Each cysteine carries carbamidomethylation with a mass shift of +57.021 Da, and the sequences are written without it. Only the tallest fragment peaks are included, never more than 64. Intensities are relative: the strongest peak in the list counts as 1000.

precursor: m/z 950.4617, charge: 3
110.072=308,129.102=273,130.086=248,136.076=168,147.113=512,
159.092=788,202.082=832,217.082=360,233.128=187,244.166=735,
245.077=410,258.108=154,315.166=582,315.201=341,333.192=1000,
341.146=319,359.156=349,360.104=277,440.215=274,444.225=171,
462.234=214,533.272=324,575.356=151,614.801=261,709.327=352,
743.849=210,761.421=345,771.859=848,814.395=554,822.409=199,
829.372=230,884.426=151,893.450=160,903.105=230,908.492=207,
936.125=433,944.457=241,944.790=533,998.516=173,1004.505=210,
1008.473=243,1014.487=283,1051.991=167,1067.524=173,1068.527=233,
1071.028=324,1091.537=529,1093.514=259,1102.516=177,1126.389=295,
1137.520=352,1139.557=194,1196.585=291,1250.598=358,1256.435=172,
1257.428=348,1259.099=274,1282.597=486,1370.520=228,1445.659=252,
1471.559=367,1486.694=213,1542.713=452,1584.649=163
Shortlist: {"[Carbamyl]-VDTVNHLADELINSGHSDAATIAEWK": "99%"}
Mods: carbamylation on the N-terminus
Backbone bonds with an ion: 21 of 25
Observed mass: 2848.363 Da
Residues the ladder does not order: N13-G15, D18-A20
Fragment annotation:
Imm-H	110.07
y1-18	129.10
y1-17	130.09
y1	147.11
Imm-W	159.09
internal NS	202.08
internal DT	217.08
internal DE	245.08
b2	258.11
y5-17^2	315.17
y2	333.19
b3-18	341.15
b3	359.16
b4-18	440.22
y3-18	444.23
y3	462.23
y4	533.27
y11^2	614.80
b6	709.33
y14^2	743.85
b7	822.41
b8	893.45
y25^3	903.11
prec-18^3	944.46
prec-17^3	944.79
y9	1004.51
b9	1008.47
y19^2	1014.49
b20^2	1051.99
y20^2	1071.03
y10	1091.54
b21-18^2	1093.51
b21^2	1102.52
b10	1137.52
y21^2	1139.56
y22^2	1196.59
b11	1250.60
b24^2	1259.10
y14	1486.69

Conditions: The sample was obtained from Homo sapiens. Recorded for this sample: material: kidney tissue; method: LC-MS/MS, Q Exactive HF. Proteins were proteolysed with trypsin. For these spectra the fragmentation method was HCD.